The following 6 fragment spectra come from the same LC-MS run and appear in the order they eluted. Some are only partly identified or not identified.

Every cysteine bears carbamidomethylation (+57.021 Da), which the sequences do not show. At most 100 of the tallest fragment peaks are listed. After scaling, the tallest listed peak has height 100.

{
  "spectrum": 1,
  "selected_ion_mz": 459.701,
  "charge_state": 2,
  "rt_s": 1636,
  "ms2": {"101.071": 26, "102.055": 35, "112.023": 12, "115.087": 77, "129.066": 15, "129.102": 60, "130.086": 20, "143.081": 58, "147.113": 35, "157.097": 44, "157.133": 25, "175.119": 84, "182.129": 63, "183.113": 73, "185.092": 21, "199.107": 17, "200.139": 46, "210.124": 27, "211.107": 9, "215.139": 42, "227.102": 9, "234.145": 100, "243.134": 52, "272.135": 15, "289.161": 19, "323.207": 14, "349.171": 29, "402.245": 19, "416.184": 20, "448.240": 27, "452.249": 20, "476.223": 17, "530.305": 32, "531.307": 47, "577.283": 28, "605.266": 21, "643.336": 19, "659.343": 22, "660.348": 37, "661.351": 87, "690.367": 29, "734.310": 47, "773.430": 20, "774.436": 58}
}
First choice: SPEEWDR, fairly confident
Calculated mass: 917.3879 Da; Species: Synechococcus elongatus; Order taken from the database: W5-D6
Labelled peaks: y1+ 175.119; y3+ 476.223; y4+ 605.266; y5+ 734.310; y6++ 416.184; b2+ 185.092; y2-H2O+ 272.135; a2+ 157.097; immonium E 102.055

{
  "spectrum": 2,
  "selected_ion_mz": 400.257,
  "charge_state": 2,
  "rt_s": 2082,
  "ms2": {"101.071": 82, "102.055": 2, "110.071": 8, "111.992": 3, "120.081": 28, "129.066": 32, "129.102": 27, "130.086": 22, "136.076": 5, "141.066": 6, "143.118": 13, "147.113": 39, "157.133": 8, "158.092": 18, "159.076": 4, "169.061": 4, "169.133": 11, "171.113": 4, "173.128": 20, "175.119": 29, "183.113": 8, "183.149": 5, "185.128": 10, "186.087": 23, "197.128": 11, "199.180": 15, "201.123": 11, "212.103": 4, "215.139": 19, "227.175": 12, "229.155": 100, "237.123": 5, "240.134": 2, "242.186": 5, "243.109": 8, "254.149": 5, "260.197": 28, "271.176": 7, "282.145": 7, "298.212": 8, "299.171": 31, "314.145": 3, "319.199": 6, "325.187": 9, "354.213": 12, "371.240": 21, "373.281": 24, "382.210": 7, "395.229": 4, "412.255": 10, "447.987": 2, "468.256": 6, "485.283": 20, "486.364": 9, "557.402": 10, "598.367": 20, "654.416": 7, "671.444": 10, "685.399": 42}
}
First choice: QGLIQLK, fairly confident
Calculated mass: 798.4963 Da; Order taken from the database: none
Labelled peaks: y1+ 147.113; y2+ 260.197; y6+ 671.444; b2+ 186.087; b3+ 299.171; b4+ 412.255; y1-H2O+ 129.102; y1-NH3+ 130.086; y2-H2O+ 242.186; y6-NH3+ 654.416; b2-NH3+ 169.061; b3-NH3+ 282.145; b4-NH3+ 395.229; a1+ 101.071; a2+ 158.092; a3+ 271.176

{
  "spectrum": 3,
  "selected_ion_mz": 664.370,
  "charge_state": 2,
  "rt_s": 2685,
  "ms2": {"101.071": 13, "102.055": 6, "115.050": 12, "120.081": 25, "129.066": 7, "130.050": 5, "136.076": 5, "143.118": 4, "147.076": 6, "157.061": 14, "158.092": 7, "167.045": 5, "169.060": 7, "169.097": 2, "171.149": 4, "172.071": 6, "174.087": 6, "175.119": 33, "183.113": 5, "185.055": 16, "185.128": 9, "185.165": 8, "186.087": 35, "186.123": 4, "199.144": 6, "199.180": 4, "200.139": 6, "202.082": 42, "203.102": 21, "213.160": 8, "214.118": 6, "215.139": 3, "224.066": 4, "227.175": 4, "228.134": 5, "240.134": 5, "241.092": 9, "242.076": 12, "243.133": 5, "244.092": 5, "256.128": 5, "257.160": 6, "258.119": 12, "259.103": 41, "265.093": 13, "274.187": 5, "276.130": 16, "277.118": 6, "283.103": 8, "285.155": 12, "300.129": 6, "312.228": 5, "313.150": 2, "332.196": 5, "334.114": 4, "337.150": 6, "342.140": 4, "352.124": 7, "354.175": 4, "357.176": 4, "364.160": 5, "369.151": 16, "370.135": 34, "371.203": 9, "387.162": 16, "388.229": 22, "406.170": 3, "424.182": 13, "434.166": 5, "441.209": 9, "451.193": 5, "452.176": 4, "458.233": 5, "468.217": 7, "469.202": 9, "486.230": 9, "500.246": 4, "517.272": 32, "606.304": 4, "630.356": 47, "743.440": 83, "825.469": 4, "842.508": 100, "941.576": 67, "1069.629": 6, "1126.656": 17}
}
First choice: unassigned

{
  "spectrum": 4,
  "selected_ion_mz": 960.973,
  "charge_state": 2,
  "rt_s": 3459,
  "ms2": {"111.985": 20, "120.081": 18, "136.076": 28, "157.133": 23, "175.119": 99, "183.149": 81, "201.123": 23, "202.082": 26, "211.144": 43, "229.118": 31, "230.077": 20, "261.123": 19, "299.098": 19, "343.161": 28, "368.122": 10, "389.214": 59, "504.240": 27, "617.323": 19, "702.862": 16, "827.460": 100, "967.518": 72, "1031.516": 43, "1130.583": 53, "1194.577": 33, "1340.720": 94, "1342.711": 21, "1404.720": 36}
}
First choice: LDNSSPIYGM(+15.99)PILDVDR, confident
Calculated mass: 1919.9299 Da; Order taken from the database: L1-D2, P6-I7, G9-M10, P11-I12, V15-D16
Labelled peaks: y1+ 175.119; y3+ 389.214; y4+ 504.240; y5+ 617.323; y7+ 827.460; y9+ 1031.516; y10+ 1194.577; y12+ 1404.720; y12++ 702.862; b2+ 229.118; b3+ 343.161; y9-CH4SO+ 967.518; y10-CH4SO+ 1130.583; y12-CH4SO+ 1340.720; a2+ 201.123; internal PI-CO 183.149; internal NS 202.082; internal PI 211.144; internal DN 230.077; immonium Y 136.076

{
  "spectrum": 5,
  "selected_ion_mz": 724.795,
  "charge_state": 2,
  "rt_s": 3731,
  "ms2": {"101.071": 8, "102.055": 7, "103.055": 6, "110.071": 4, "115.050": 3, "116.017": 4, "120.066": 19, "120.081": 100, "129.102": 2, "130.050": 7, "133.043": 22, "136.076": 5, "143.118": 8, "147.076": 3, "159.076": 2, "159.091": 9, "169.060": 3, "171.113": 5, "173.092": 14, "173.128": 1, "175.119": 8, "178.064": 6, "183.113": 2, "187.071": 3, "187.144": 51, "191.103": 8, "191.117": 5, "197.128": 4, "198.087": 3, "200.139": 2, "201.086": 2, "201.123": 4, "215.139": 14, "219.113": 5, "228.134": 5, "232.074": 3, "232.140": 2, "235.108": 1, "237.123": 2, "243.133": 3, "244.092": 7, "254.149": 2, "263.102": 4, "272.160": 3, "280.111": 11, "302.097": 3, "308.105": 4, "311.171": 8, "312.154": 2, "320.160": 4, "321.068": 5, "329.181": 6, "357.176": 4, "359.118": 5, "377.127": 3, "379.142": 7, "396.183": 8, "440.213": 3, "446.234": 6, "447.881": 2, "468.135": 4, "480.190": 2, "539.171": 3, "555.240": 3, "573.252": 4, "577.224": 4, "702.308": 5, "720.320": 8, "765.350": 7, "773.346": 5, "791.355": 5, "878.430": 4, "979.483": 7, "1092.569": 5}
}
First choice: no peptide assigned

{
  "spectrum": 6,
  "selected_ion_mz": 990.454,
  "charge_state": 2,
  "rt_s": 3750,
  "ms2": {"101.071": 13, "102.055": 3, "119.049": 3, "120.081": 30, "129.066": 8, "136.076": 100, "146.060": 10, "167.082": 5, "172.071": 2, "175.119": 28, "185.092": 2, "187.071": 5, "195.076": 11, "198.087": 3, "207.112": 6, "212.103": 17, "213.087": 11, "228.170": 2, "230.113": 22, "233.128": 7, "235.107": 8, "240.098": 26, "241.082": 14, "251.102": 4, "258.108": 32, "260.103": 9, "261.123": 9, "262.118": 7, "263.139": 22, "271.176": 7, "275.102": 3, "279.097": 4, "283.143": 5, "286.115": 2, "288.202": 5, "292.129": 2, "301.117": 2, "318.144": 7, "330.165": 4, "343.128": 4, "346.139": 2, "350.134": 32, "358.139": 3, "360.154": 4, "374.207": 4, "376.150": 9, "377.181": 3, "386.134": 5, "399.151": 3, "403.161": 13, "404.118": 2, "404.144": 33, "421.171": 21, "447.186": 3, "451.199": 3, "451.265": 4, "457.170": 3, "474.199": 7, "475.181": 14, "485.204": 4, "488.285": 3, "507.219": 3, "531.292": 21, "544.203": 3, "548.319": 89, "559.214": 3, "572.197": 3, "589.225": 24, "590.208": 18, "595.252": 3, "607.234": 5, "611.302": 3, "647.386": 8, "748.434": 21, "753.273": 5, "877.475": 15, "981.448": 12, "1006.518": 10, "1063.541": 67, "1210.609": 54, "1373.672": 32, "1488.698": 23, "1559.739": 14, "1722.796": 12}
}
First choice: no peptide assigned

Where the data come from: The biological source of the sample is Synechococcus elongatus PCC 7942 = FACHB-805. Recorded for this sample: strain: PCC 7942; material: isolated thylakoid membranes; genotype: wild type; medium: BG11; treatment: growth light (40 µmol photons m-2 s-1); time: 14 days. Peptides were generated by digestion with trypsin. Measured on Q Exactive.